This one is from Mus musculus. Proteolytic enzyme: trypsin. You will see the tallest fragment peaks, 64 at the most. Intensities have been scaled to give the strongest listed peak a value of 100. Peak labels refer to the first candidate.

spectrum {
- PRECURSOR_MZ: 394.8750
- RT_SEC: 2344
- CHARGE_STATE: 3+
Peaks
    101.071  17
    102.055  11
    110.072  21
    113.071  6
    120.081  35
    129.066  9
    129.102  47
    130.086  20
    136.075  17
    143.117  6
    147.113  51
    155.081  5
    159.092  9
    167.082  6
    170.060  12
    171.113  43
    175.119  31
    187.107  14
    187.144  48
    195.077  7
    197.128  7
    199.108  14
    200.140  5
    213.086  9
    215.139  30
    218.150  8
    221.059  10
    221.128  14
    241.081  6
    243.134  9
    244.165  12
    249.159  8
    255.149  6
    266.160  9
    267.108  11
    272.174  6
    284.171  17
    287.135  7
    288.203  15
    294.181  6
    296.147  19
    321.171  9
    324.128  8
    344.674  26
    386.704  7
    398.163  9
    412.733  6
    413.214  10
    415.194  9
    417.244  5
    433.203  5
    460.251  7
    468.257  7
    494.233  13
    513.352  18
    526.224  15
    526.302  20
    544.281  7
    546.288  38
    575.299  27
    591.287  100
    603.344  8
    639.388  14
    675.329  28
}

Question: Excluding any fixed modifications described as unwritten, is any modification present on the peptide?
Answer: No, none.

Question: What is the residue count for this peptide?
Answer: Number of residues: 10.

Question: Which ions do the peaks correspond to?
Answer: y1 +K (147.113) | y2 +H (284.171) | y3 +E (413.214) | y4 +L (526.302) | y5 +L (639.388) | y7^2+ +GQ (412.733) | y1-18 (129.102) | y1-17 (130.086) | y2-18 (266.160) | b2-17 (241.081) | b4-18 (398.163) | b5-18 (526.224) | a1 (101.071) | imm(E) (102.055) | imm(H) (110.072)

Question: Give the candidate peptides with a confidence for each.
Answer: QETGQLLEHK
Posterior probability: 0.99

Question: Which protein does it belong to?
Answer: Aldehyde dehydrogenase family 3 member B1 (Aldh3b1, Q80VQ0), residues 171 to 180.

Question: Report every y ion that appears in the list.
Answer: y1, y2, y3, y4, y5 and y7.

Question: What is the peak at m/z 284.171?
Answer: Peak m/z 284.171 -> y2: the last 2 residues (HK), charge 1+.

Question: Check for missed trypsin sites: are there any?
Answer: No missed sites.